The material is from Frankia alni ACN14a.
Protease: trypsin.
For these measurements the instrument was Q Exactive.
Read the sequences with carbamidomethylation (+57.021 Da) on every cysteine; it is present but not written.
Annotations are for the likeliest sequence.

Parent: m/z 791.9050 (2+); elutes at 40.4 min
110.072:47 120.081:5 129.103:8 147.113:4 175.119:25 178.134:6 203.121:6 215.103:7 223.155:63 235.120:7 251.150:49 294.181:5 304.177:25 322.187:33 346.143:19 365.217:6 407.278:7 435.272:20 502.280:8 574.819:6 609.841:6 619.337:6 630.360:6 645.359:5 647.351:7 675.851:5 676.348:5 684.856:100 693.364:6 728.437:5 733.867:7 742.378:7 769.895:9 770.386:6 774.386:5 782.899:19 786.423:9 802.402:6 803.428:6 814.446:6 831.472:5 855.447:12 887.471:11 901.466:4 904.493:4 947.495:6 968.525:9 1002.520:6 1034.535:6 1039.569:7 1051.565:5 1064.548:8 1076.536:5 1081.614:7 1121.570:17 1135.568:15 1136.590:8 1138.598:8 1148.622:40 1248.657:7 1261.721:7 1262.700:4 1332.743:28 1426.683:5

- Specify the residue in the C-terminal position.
  It is arginine (R).

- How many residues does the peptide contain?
  Its length is 15 residues.

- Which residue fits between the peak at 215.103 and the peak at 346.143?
  The separation is 131.040, consistent with methionine (M) at residue mass 131.040.

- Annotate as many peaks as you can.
  175.12 y1; 904.49 y9; 1051.57 y10; 1138.60 y11; 619.34 y12++; 684.86 y13++; 742.38 y14++; 215.10 b2; 346.14 b3; 786.42 y8-NH3; 887.47 y9-NH3; 1034.54 y10-NH3; 1121.57 y11-NH3; 675.85 y13-H2O++; 676.35 y13-NH3++; 782.90 parent-H2O++; 120.08 immonium F

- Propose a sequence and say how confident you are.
  VDMVSFTGSTGIGRR
Est. probability: 99%
Could also be: none
Further peaks fit a co-eluting peptide: HIALPAHDLLHAFK (2+, m/z 791.95): 147.11 y1; 251.15 b2; 294.18 y2; 322.19 b3; 365.22 y3; 435.27 b4; 502.28 y4; 855.45 b8; 1081.61 b10; 1148.62 y10; 1332.74 y12